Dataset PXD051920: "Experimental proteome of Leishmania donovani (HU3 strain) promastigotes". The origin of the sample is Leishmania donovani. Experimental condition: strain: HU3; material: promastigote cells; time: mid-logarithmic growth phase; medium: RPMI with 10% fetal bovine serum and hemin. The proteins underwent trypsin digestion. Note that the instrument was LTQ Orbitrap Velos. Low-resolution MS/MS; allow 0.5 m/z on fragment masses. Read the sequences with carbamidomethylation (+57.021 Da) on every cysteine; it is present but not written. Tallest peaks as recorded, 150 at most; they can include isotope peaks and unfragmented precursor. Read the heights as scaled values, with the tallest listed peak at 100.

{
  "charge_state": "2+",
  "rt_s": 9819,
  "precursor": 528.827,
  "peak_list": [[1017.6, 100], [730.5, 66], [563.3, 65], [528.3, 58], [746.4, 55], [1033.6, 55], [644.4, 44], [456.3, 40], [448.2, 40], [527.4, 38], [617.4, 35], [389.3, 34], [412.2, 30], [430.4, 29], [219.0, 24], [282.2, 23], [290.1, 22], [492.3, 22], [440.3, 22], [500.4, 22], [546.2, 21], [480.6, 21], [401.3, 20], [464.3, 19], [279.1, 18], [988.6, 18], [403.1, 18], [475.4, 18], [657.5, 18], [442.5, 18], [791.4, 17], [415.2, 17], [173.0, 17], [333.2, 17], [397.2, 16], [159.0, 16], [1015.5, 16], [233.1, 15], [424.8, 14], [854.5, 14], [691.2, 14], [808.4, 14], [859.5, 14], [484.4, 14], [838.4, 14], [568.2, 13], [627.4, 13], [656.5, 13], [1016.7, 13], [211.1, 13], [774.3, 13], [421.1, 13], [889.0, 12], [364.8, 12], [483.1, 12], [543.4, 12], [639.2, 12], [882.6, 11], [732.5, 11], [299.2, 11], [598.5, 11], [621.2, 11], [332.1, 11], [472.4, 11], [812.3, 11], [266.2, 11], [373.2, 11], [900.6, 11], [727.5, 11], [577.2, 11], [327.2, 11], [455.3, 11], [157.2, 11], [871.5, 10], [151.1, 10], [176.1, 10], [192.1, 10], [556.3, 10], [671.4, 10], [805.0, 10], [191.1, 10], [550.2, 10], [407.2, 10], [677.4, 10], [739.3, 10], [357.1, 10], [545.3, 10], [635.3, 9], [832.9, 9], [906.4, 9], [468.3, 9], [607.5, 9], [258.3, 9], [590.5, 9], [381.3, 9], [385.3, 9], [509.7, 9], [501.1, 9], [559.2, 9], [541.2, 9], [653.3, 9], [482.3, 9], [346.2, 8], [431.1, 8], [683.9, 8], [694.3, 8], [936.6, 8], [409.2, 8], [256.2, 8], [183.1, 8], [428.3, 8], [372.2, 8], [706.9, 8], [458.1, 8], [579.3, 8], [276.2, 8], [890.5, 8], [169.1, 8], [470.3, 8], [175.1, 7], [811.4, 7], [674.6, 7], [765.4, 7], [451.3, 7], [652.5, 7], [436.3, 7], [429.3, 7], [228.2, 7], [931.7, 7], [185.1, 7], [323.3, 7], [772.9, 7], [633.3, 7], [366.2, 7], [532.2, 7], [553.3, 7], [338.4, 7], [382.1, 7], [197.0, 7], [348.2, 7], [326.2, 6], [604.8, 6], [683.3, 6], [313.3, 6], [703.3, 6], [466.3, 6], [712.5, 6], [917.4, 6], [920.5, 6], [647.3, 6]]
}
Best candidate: GVGLLTDLLR
Probability correct: 0.90
Modified residues: none
Chemical formula: C47H85N13O14
Calculated monoisotopic mass: 1055.6339 Da
Intensity explained: 11%
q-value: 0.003
Residues the ladder does not order: G1-V2, G3-L4
Fragment ions:
b2	157.2
y1	175.1
a4	299.2
b4	327.2
y3	401.3
b5	440.3
b6	541.2
y5	617.4
b7	656.5
y6-H2O	712.5
y6	730.5
b9	882.6
y8	900.6